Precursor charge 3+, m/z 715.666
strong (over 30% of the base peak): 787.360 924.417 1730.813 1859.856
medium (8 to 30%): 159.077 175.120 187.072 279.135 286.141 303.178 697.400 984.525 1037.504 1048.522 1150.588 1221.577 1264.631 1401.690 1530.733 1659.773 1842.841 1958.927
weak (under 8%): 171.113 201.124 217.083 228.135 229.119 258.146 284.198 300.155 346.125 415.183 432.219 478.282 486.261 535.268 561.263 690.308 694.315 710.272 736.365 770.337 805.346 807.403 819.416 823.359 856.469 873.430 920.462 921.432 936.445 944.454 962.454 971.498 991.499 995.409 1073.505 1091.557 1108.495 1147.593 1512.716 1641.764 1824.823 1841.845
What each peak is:
787.360 → y6
924.417 → y7
1730.813 → y14
1859.856 → y15
187.072 → b2
1037.504 → y8
1401.690 → y11
159.077 → a2
1958.927 → y16
1264.631 → y10
286.141 → b3
303.178 → y2
1530.733 → y12
175.120 → y1
1221.577 → b11
1150.588 → y9
1659.773 → y13
561.263 → y4
229.119 → internal VE
1108.495 → b10
1641.764 → y13-H2O
690.308 → y5
921.432 → y15-H2O++
1841.845 → y15-H2O
228.135 → internal NL
1512.716 → y12-H2O
415.183 → b4
201.124 → internal VE-CO
171.113 → internal AV
770.337 → y6-NH3
258.146 → a3
995.409 → b9
432.219 → y3
300.155 → internal AVE
1824.823 → b16-H2O
Sequences that fit:
1. DAVEAEEHNLLHPEEEQR: 99%
Modified residues: none
Molecular formula: C89H137N27O35
Intensity explained: 75%
Measured neutral mass: 2143.976 Da

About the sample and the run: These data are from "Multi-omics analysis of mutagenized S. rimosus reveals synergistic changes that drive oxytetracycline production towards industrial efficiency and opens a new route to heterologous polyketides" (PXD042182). The sample is from Streptomyces rimosus subsp. rimosus. Protein digestion was performed with trypsin. Spectra from Q Exactive HF. Fragments with a clear isotope pattern were recalculated as singly charged ions.